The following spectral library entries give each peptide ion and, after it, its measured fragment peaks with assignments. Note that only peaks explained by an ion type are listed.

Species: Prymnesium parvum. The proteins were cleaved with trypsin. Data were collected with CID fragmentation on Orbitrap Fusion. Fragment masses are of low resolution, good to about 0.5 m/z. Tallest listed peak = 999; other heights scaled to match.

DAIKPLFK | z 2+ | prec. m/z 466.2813
159.1 195 a2
187.1 185 b2
272.2 139 a3
300.2 217 b3
373.2 507 y6++
408.8 499 y7++
411.2 189 b4-NH3
457.2 999 p-H2O++
504.4 587 y4
632.4 743 y5
745.5 318 y6
785.5 312 b7
Assignment confidence: confident

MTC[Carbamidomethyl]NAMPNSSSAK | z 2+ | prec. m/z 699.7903
233.1 51 b2
375.2 82 b3-H2O or y4-NH3
561.1 95 b5-NH3
578.1 127 b5
584.0 106 y11++
634.3 66 y12++
690.4 999 y7
709.2 159 b6
710.3 41 b6 M+1
821.3 375 y8
822.3 41 y8 M+1
1006.5 59 y10
1007.5 69 b9
Assignment confidence: confident